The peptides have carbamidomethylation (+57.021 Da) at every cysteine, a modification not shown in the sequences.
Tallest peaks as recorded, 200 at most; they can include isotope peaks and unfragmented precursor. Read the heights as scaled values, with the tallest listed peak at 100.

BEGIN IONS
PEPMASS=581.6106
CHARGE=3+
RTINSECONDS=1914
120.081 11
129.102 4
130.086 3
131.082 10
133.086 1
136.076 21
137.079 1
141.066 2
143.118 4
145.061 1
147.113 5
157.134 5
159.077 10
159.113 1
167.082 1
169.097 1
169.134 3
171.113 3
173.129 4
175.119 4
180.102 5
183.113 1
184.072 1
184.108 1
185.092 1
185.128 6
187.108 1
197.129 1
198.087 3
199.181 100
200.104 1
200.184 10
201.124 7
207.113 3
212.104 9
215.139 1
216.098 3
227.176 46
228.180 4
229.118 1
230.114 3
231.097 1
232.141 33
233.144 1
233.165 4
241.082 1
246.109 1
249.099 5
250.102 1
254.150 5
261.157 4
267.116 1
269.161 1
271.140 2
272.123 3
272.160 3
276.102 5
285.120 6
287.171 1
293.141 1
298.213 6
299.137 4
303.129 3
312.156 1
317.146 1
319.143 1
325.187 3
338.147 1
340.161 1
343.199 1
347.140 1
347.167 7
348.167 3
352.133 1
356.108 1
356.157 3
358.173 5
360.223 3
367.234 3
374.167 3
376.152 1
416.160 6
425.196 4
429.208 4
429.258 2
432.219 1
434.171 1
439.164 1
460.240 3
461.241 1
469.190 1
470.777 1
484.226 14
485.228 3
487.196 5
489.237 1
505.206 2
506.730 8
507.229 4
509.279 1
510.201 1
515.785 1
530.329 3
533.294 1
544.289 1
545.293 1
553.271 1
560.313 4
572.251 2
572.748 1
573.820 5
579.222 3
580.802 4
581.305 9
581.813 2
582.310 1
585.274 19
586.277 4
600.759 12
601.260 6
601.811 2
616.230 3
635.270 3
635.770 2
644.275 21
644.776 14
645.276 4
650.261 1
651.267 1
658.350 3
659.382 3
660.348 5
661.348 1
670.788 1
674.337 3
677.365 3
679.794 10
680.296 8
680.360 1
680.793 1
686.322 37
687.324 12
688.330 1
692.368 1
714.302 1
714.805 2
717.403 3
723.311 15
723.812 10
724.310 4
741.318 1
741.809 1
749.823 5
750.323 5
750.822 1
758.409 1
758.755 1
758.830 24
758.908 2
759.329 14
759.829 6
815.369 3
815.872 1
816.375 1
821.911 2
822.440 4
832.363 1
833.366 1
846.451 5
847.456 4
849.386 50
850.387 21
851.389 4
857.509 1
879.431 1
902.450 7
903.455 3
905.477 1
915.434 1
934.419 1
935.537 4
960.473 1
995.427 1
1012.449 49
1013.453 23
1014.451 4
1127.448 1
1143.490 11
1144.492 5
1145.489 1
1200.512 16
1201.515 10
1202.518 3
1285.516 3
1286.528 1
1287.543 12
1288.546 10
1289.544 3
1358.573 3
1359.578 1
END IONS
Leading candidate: LLASASGMYYTTHDGR
Match confidence: 99%
Theoretical neutral mass: 1741.8094 Da; Mass error: +0.3 ppm; Share of listed intensity explained: 75%; Backbone bonds with an ion: 15 of 15; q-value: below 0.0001; Species: Cupriavidus necator; Measured neutral mass: 1741.810 Da; Order not shown by the fragments: none
Assignments: 131.082 [int AS-CO]; 136.076 [imm. Y]; 137.079 [imm. Y isotope]; 141.066 [int AS-H2O]; 145.061 [int SG]; 157.134 [int LA-CO]; 159.077 [int AS]; 175.119 [y1+]; 185.128 [int LA]; 198.087 [int ASG-H2O]; 199.181 [a2+]; 200.184 [a2+ isotope]; 212.104 [int ASA-H2O]; 216.098 [int ASG]; 227.176 [b2+]; 228.180 [b2+ isotope]; 230.114 [int ASA]; 232.141 [y2+]; 233.144 [y2+ isotope]; 246.109 [int SAS]; 254.150 [int LAS-H2O]; 272.160 [int LAS]; 276.102 [int SGM]; 293.141 [y5++]; 298.213 [b3+]; 303.129 [int SASG]; 317.146 [int ASAS]; 340.161 [int TTH]; 343.199 [int LASA]; 347.140 [int ASGM]; 347.167 [y3+]; 352.133 [int GMY]; 367.234 [b4-H2O+]; 425.196 [y7++]; 439.164 [int SGMY]; 484.226 [y4+]; 485.228 [y4+ isotope]; 506.730 [y8++]; 507.229 [y8++ isotope]; 572.251 [y9++]; 572.748 [y9++ isotope]; 585.274 [y5+]; 586.277 [y5+ isotope]; 600.759 [y10++]; 601.260 [y10++ isotope]; 635.270 [y11-H2O++]; 635.770 [y11-H2O++ isotope]; 644.275 [y11++]; 644.776 [y11++ isotope]; 645.276 [y11++ 2nd isotope]; 670.788 [y12-H2O++]; 679.794 [y12++]; 680.296 [y12++ isotope]; 680.793 [y12++ 2nd isotope]; 686.322 [y6+]; 687.324 [y6+ isotope]; 688.330 [y6+ 2nd isotope]; 714.302 [y13-H2O++]; 714.805 [y13-H2O++ isotope]; 723.311 [y13++]; 723.812 [y13++ isotope]; 724.310 [y13++ 2nd isotope]; 749.823 [y14-H2O++]; 750.323 [y14-H2O++ isotope]; 750.822 [y14-H2O++ 2nd isotope]; 758.830 [y14++]; 759.329 [y14++ isotope]; 759.829 [y14++ 2nd isotope]; 815.369 [y15++]; 815.872 [y15++ isotope]; 816.375 [y15++ 2nd isotope]; 832.363 [y7-NH3+]; 833.366 [y7-NH3+ isotope]; 849.386 [y7+]; 850.387 [y7+ isotope]; 851.389 [y7+ 2nd isotope]; 995.427 [y8-NH3+]; 1012.449 [y8+]; 1013.453 [y8+ isotope]; 1014.451 [y8+ 2nd isotope]; 1143.490 [y9+]; 1144.492 [y9+ isotope]; 1145.489 [y9+ 2nd isotope]; 1200.512 [y10+]; 1201.515 [y10+ isotope]; 1202.518 [y10+ 2nd isotope]; 1287.543 [y11+]; 1288.546 [y11+ isotope]; 1289.544 [y11+ 2nd isotope]; 1358.573 [y12+]; 1359.578 [y12+ isotope]
Further peaks fit a co-eluting peptide: LM(ox)DIVDPTDK/2 at m/z 581.79, with 147.113 [y1+]; 376.152 [b3+]; 460.240 [y4+]; 489.237 [b4+]; 674.337 [y6+]; 902.450 [y8+]

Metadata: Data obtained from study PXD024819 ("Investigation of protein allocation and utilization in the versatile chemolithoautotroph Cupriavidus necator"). This sample is of Cupriavidus necator H16 origin. Sample conditions: strain: H16 (DSM 428); genome: GCA_000009285.2; material: whole cells; setting: chemostat steady state; medium: minimal medium, ammonium limitation (fructose carbon source); dilution rate: 0.25 per hour. The digestion used trypsin. Instrument = Q Exactive HF; fragmentation = HCD.